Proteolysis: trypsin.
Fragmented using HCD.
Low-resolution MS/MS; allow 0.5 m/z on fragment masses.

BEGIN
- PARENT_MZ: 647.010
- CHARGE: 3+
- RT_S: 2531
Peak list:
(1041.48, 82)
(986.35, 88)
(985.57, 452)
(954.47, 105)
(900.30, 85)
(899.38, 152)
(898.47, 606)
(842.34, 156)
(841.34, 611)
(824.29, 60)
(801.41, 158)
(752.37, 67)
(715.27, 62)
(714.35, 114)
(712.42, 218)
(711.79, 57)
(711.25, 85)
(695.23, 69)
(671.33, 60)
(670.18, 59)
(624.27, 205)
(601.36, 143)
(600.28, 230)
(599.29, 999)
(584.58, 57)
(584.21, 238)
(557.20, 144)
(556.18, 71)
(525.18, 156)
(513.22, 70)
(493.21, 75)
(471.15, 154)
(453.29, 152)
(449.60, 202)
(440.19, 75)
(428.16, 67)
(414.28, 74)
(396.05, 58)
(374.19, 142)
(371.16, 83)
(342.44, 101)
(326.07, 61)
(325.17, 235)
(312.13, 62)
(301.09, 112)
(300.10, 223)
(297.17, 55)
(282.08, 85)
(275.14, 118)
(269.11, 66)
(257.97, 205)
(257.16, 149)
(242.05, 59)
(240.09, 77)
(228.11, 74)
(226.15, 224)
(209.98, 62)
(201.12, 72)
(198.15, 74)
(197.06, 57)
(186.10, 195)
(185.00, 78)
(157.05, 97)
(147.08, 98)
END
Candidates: {"(cam)-KVGELQELSPSDPQVQK": "75%", "K(cam)VGELQELSPSDPQVQK": "10%"}
Too few site-determining ions to place the modification firmly.
Annotation under the best match:
147.08  y1
275.14  y2
374.19  y3
599.29  y5
714.35  y6
801.41  y7
898.47  y8
449.60  y8^2+
985.57  y9
493.21  y9^2+
186.10  b1
471.15  b4
584.21  b5
712.42  b6
841.34  b7
954.47  b8
1041.48  b9
671.33  b12^2+
325.17  b3-NH3
453.29  b4-H2O
257.16  a2 or y2-H2O
600.28  y5 isotope
715.27  y6 isotope
842.34  b7 isotope
899.38  y8 isotope